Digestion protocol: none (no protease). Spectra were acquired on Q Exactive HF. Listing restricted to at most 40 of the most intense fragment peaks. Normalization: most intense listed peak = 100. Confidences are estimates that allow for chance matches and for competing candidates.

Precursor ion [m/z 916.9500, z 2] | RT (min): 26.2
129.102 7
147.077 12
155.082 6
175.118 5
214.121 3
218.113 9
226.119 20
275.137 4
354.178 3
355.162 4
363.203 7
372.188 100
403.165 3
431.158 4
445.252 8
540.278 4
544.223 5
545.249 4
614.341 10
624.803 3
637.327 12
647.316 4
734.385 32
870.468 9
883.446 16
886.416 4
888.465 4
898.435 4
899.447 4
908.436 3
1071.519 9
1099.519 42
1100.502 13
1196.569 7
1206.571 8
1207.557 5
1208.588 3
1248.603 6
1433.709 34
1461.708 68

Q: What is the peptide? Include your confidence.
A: VNPFRPGDSEPPPAPGAQ, 0.99

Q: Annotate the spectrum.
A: 147.077 [y1]; 155.082 [int PG]; 214.121 [b2]; 218.113 [y2]; 226.119 [int APG]; 275.137 [y3]; 354.178 [y4-H2O]; 355.162 [y4-NH3]; 363.203 [int PPPA]; 372.188 [y4]; 540.278 [y6]; 614.341 [b5]; 637.327 [y7]; 647.316 [b12++]; 734.385 [y8]; 883.446 [b8]; 908.436 [precursor-NH3++]; 1071.519 [a10]; 1099.519 [b10]; 1196.569 [b11]; 1461.708 [b14]

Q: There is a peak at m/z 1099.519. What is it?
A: That peak, m/z 1099.519, is b10: the first 10 residues (VNPFRPGDSE), charge 1+.

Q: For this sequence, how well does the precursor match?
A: Error in ppm: +0.1 (calculated m/z 916.9499).

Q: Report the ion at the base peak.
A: m/z 372.188: y4, the last 4 residues (PGAQ), charge 1+.